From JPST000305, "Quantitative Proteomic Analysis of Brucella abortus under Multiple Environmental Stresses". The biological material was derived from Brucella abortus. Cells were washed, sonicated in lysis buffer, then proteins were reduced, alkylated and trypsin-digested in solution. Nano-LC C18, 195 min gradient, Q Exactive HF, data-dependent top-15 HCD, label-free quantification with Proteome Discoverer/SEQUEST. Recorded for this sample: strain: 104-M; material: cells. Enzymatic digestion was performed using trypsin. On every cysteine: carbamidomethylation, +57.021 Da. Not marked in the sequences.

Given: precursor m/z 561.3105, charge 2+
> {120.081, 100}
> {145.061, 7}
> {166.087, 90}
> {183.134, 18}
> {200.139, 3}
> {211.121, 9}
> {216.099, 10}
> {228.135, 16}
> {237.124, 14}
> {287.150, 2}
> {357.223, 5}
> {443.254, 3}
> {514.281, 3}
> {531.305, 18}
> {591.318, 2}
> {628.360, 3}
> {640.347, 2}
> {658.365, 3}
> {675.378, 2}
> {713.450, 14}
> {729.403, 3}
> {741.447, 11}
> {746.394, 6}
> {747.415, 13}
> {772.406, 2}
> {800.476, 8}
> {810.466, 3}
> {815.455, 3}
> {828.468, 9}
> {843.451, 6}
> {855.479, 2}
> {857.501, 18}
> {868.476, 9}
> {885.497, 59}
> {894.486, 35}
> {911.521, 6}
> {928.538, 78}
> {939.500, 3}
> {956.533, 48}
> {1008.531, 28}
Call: LNFRPISGAF, 99%
Modifications: none
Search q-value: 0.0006
Protein: Chaperone protein ClpB (clpB, Q57B27)
Peptide ends: one end was not made by the enzyme
Order not shown by the fragments: none
Labelled peaks:
120.08	imm F
145.06	SG internal
166.09	y1
200.14	a2
216.10	SGA internal
228.14	b2
237.12	y2
443.25	b8(2+)
514.28	b4-NH3
531.31	b4
591.32	y6
628.36	b5
713.45	a6
729.40	y7-H2O
741.45	b6
747.42	y7
800.48	a7
810.47	b7-H2O
828.47	b7
857.50	a8
868.48	b8-NH3
885.50	b8
894.49	y8
928.54	a9
939.50	b9-NH3
956.53	b9
1008.53	y9